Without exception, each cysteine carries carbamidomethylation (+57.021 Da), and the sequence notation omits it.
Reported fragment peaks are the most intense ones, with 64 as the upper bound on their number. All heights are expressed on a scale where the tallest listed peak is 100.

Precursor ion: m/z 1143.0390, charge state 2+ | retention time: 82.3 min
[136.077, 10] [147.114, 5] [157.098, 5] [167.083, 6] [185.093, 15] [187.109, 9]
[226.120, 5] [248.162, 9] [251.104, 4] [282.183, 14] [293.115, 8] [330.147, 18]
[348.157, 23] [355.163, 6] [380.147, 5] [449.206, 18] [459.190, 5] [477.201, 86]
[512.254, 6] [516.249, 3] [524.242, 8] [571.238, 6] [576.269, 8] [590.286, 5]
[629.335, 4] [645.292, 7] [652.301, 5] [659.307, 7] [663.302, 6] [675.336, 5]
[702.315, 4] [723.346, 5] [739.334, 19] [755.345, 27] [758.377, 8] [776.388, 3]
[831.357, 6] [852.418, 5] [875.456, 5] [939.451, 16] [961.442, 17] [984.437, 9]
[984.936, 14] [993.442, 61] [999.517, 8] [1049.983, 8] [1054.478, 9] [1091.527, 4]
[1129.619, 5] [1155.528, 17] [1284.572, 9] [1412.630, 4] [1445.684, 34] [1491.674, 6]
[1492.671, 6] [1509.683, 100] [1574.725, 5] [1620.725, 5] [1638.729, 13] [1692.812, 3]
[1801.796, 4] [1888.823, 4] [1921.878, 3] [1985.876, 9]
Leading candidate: VSIPSYEPQETDSLSQM[Oxidation]ETK (prob. 0.99)
PTMs: oxidation on M17; Monoisotopic mass: 2284.0417 Da; Mass error: +9.5 ppm; Cleavages seen: 17 of 19; Organism: Homo sapiens; Precursor neutral mass: 2284.063 Da
Marked peaks:
[136.077, 10](imm(Y)) [147.114, 5](y1) [157.098, 5](internal-PS-CO) [167.083, 6](internal-PS-H2O) [185.093, 15](internal-PS) [187.109, 9](b2)
[226.120, 5](internal-PQ) [248.162, 9](y2) [251.104, 4](internal-SY) [282.183, 14](b3-H2O) [293.115, 8](internal-YE) [330.147, 18](internal-PSY-H2O)
[348.157, 23](internal-PSY) [355.163, 6](internal-EPQ) [380.147, 5](internal-SYE) [449.206, 18](unassigned) [459.190, 5](unassigned) [477.201, 86](internal-PSYE)
[512.254, 6](unassigned) [516.249, 3](unassigned) [524.242, 8](y4) [571.238, 6](internal-PQETD) [576.269, 8](unassigned) [590.286, 5](unassigned)
[629.335, 4](b6-H2O) [645.292, 7](unassigned) [652.301, 5](y5) [659.307, 7](unassigned) [663.302, 6](unassigned) [675.336, 5](y6-CH4SO)
[702.315, 4](internal-PSYEPQ) [723.346, 5](y13-CH4SO^2+) [739.334, 19](y6) [755.345, 27](y13^2+) [758.377, 8](b7-H2O) [776.388, 3](b7)
[831.357, 6](unassigned) [852.418, 5](y7) [875.456, 5](y8-CH4SO) [939.451, 16](y8) [961.442, 17](y17-CH4SO^2+) [984.437, 9](y17-H2O^2+)
[984.936, 14](y17-NH3^2+) [993.442, 61](y17^2+) [999.517, 8](unassigned) [1049.983, 8](y18^2+) [1054.478, 9](y9) [1091.527, 4](y10-CH4SO)
[1129.619, 5](unassigned) [1155.528, 17](y10) [1284.572, 9](y11) [1412.630, 4](y12) [1445.684, 34](y13-CH4SO) [1491.674, 6](y13-H2O)
[1492.671, 6](y13-H2O 13C) [1509.683, 100](y13) [1574.725, 5](y14-CH4SO) [1620.725, 5](y14-H2O) [1638.729, 13](y14) [1692.812, 3](unassigned)
[1801.796, 4](y15) [1888.823, 4](y16) [1921.878, 3](y17-CH4SO) [1985.876, 9](y17)

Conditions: The sample comes from Homo sapiens. Sample conditions: material: saliva; clinical group: healthy; fraction: 2. The fragments were produced by HCD.